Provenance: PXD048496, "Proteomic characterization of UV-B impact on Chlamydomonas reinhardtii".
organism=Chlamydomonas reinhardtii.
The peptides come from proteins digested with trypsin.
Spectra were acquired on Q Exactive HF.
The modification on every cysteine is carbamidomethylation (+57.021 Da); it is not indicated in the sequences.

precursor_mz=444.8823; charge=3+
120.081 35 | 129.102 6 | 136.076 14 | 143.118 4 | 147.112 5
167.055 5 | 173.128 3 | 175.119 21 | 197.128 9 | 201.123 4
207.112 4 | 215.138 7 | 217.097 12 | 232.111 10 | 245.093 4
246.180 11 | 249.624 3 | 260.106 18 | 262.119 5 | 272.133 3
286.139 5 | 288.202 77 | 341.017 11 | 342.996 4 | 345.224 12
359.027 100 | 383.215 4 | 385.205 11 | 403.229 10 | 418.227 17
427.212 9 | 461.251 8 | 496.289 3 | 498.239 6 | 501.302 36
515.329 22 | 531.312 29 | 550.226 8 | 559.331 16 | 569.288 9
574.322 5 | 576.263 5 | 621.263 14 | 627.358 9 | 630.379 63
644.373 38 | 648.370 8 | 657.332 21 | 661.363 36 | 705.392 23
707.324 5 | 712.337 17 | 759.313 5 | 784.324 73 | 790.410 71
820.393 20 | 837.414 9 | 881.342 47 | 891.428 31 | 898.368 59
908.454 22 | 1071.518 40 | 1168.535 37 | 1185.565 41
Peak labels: 288.202 (y2) | 1185.565 (y9) | 1071.518 (y8) | 1168.535 (y9-NH3) | 120.081 (imm. F) | 891.428 (y7-NH3) | 908.454 (y7) | 175.119 (y1) | 657.332 (y5-NH3) | 820.393 (y6-NH3) | 559.331 (y4) | 136.076 (imm. Y) | 403.229 (y3) | 837.414 (y6) | 550.226 (int. YDRD) | 262.119 (b2) | 245.093 (b2-NH3)
Peptide matches:
* FNYAYDRDLR, confident
Mods: none
Monoisotopic mass: 1331.6258 Da
Cleavages seen: 8 of 9
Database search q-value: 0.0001
Organism: Chlamydomonas reinhardtii
Probably co-isolated: VCVLGDVK, 2+, precursor 445.24. Ions: 147.112 (y1) | 246.180 (y2) | 260.106 (b2) | 418.227 (y4) | 531.312 (y5) | 630.379 (y6) | 790.410 (y7)